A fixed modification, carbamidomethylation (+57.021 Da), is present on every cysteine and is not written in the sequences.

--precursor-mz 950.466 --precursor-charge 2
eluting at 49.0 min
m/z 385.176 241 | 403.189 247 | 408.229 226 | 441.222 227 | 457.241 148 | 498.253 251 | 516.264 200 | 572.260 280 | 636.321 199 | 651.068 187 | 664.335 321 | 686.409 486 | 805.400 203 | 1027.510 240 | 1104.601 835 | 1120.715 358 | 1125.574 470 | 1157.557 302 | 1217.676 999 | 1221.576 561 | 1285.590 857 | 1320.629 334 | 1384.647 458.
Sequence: SVSELVEEDVLQMFM[Oxidation]K - 0.80; or SVSELVEEDVLQM[Oxidation]FMK - 0.10
The fragments leave the site open.
Observed mass: 1898.917 Da
Ions assigned (best match): b4-H2O at 385.18, b4 at 403.19, y3 at 441.22, b5-H2O at 498.25, b5 at 516.26, y4 at 572.26, y5-CH4SO at 636.32, y13-NH3²⁺ at 805.40, y8 at 1027.51, y10 at 1285.59, y11 at 1384.65

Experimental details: This sample is of Arabidopsis thaliana origin. Recorded for this sample: strain: Col-0; time: 2.5 weeks growth; medium: soil, 16 hour photoperiod. Proteins were proteolysed with trypsin. Mass spectrometer used: Q Exactive.